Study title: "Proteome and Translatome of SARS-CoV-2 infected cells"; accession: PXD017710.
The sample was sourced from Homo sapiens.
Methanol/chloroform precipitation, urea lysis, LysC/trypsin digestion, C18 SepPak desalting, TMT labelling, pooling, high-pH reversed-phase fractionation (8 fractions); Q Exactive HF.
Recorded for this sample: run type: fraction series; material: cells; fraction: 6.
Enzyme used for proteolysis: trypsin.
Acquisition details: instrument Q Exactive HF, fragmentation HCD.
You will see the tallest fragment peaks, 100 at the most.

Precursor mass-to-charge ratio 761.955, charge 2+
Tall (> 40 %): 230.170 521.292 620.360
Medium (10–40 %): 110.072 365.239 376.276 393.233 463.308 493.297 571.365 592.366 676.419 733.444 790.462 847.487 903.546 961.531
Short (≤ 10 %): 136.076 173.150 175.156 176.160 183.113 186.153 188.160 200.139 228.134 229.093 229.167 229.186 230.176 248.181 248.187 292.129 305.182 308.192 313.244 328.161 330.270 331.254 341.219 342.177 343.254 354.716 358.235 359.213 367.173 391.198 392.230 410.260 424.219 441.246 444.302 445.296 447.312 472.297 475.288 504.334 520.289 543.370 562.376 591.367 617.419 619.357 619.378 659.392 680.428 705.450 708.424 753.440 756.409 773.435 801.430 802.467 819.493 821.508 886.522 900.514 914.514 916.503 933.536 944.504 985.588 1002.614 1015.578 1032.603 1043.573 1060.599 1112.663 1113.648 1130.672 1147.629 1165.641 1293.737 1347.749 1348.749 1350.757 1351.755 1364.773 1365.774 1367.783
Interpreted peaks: y1 at 376.28, y2 at 463.31, y3 at 562.38, y4 at 676.42, y5 at 790.46, y6 at 903.55, y7 at 1002.61, y8 at 1130.67, b1 at 393.23, b2 at 521.29, b3 at 620.36, b4 at 733.44, b5 at 847.49, b6 at 961.53, b7 at 1060.60, b8 at 1147.63, y2-H2O at 445.30, y4-NH3 at 659.39, y5-NH3 at 773.44, y6-NH3 at 886.52, y7-NH3 at 985.59, y8-H2O at 1112.66, y8-NH3 at 1113.65, b6-NH3 at 944.50, b7-NH3 at 1043.57, a1 at 365.24, a2 at 493.30, a3 at 592.37, a4 at 705.45, a5 at 819.49, a6 at 933.54, a7 at 1032.60, prec-NH3++ at 753.44, int. QV-CO at 200.14, int. QV at 228.13, int. NN at 229.09, int. NNV at 328.16, int. QVI at 341.22, int. INN at 342.18, int. VINN at 441.25, immonium Y at 136.08, cleaved tag at 230.17
First choice: [TMT6plex]-YQVINNVSK[TMT6plex]
Confidence: very strong, 99%
Mods: a TMT 6/10/11-plex tag on the N-terminus and a TMT 6/10/11-plex tag on K9 | Chemical formula: C63[13C]8H117N15[15N]2O19 | Theoretical neutral mass: 1521.8921 Da | Matched intensity: 75% | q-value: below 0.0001 | Species: Homo sapiens | Precursor neutral mass: 1521.895 Da | Order not fixed by the main ion series: none
Probably mixed in: [TMT6plex]-EIVHIQAGQC[Carbamidomethyl]GNQIGAK[TMT6plex], charge 3, m/z 761.09; its peaks: y2 at 447.31, b2 at 472.30, y3 at 504.33, b3 at 571.37, y4 at 617.42, b4 at 708.42, b5 at 821.51